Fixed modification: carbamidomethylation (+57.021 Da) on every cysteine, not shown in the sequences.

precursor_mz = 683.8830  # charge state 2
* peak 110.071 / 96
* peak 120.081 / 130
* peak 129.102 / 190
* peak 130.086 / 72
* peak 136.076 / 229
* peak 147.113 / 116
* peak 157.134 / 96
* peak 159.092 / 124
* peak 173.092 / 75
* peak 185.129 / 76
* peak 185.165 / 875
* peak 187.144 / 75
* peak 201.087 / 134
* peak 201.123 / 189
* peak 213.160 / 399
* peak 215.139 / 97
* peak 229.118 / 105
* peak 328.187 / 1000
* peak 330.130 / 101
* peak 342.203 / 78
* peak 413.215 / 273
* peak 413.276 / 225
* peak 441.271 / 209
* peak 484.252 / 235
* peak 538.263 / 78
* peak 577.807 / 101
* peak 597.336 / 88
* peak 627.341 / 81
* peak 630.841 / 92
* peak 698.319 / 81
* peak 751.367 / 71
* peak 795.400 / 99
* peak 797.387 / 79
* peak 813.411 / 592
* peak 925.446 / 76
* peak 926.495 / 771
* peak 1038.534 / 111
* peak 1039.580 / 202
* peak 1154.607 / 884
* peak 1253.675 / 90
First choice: IVDIIESIAHEK (99%)
PTMs: none; Molecular formula: C61H103N15O20; Calculated monoisotopic mass: 1365.7504 Da; Mass error: +0.8 ppm; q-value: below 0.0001; Protein's organism: Sulfurospirillum multivorans; Precursor neutral mass: 1365.751 Da; Order taken from the database: E6-S7, H10-E11
Identified fragments: 328.187 -> b3+, 1154.607 -> y10+, 185.165 -> a2+, 926.495 -> y8+, 813.411 -> y7+, 213.160 -> b2+, 413.215 -> y3+, 484.252 -> y4+, 413.276 -> a4+, 441.271 -> b4+, 1039.580 -> y9+, 129.102 -> y1-H2O+, 201.123 -> internal SI, 147.113 -> y1+, 229.118 -> internal DI, 577.807 -> y10++, 795.400 -> y7-H2O+, 157.134 -> internal IA-CO, 110.071 -> imm. H, 1253.675 -> y11+, 597.336 -> y5+, 627.341 -> y11++, 342.203 -> internal DII, 185.129 -> internal IA, 130.086 -> y1-NH3+

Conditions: Organisms in this study: Sulfurospirillum multivorans and Sulfurospirillum cavolei NBRC 109482. The sample: material: cells; extract: crude extract, short SDS gel cleanup. The proteins were cleaved with trypsin. Instrument: Orbitrap Fusion, HCD.